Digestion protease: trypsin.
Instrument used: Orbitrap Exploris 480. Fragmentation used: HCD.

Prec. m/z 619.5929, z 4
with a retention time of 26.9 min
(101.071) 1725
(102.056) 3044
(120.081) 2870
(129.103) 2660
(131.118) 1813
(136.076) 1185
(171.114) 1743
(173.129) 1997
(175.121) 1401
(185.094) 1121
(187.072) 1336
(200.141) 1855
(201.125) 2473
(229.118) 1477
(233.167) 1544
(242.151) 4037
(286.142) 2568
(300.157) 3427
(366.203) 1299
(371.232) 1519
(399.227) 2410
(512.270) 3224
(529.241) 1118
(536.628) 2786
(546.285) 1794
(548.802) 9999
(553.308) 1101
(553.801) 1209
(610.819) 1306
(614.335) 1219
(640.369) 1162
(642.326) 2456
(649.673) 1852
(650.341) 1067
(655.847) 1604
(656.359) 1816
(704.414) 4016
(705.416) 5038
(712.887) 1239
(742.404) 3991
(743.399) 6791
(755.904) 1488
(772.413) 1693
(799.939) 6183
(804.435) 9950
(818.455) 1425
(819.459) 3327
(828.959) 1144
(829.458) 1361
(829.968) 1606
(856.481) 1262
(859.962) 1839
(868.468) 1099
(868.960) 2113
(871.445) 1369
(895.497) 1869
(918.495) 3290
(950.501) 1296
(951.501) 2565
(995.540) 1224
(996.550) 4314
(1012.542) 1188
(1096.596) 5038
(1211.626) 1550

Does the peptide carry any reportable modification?
No modifications to list.

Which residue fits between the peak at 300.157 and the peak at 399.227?
Peak-to-peak difference 99.070; matches valine (V), residue mass 99.068.

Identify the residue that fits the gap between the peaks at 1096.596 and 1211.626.
That is a gap of 115.030, so it matches aspartate (D) (residue mass 115.027).

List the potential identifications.
IGEVLQVEPSIVDPKEPVHFSR [confident]

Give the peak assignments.
Imm-Q 101.07, Imm-E 102.06, Imm-F 120.08, b2 171.11, y1 175.12, internal-GEV 286.14, b3 300.16, y9³⁺ 366.20, a4 371.23, b4 399.23, y14³⁺ 536.63, y4 546.29, y9²⁺ 548.80, b6 640.37, y11²⁺ 655.85, y6 742.40, y13²⁺ 755.90, y14²⁺ 804.44, y15-H2O²⁺ 859.96, y15²⁺ 868.96, y7 871.45, y16²⁺ 918.50, y9 1096.60, y10 1211.63

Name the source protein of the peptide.
ABC transporter (DEACI_0863, A0A8S0WWD9), residues 471 to 492.

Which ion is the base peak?
For m/z 548.802, the assignment is y9²⁺: the last 9 residues (PKEPVHFSR), charge 2+.